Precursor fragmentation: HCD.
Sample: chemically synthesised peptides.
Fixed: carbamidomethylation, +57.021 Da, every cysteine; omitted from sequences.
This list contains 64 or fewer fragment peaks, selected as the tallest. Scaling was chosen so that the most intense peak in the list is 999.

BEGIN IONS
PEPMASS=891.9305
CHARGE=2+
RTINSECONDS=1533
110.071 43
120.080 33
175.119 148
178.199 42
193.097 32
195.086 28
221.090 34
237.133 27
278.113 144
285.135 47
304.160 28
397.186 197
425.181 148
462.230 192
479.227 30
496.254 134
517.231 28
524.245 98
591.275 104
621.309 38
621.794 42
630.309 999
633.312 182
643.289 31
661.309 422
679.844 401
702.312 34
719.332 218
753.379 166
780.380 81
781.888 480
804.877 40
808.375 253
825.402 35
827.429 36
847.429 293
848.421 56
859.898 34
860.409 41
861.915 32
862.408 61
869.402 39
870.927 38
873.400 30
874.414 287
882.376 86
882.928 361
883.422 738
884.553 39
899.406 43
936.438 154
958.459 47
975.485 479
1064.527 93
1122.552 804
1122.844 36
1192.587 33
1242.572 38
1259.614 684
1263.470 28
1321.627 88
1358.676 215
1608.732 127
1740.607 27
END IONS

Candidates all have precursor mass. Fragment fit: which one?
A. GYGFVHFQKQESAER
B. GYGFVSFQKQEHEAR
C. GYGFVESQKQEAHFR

A fits best.

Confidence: confident
Peak identities:
110.071  H immonium
120.080  F immonium
175.119  y1
193.097  a2
221.090  b2
237.133  int VH
278.113  b3
285.135  int HF
304.160  y2
397.186  a4
425.181  b4
462.230  y4
496.254  a5
524.245  b5
591.275  y5
621.309  y10-H2O 2+
621.794  y10-NH3 2+
630.309  y10 2+
633.312  a6
661.309  b6
679.844  y11 2+
702.312  y6-NH3
719.332  y6
753.379  y12 2+
780.380  a7
781.888  y13 2+
804.877  b14 2+
808.375  b7
847.429  y7
882.928  parent-H2O 2+
883.422  parent-NH3 2+
936.438  b8
958.459  y8-NH3
975.485  y8
1064.527  b9
1122.552  y9
1192.587  b10
1242.572  y10-NH3
1259.614  y10
1321.627  b11
1358.676  y11
1608.732  b14